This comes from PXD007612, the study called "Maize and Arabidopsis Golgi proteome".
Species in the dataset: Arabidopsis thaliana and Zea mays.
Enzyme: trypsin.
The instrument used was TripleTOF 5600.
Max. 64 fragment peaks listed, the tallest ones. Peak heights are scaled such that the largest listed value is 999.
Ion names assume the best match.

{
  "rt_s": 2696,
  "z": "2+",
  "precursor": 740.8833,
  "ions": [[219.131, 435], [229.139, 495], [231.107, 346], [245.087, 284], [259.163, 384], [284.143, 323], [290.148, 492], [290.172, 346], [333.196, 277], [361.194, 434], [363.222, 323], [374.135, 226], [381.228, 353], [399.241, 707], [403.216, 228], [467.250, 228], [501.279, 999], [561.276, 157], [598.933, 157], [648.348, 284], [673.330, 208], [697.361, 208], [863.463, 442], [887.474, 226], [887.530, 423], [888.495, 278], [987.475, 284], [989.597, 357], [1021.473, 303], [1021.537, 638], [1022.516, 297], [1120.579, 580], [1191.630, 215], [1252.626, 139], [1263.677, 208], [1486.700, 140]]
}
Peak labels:
y4: 501.279
y5 +F: 648.348
y7 +SQ: 863.463
y9 +SA: 1021.537
y10 +V: 1120.579
y11 +A: 1191.630
b3 +AFA: 290.148
b4 +A: 361.194
a4: 333.196
Match: AFAAVSASQFPWAK (confidence 90%)
Molecular formula: C71H101N17O18; Cleavages seen: 6 of 13; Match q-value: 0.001; Measured neutral mass: 1479.752 Da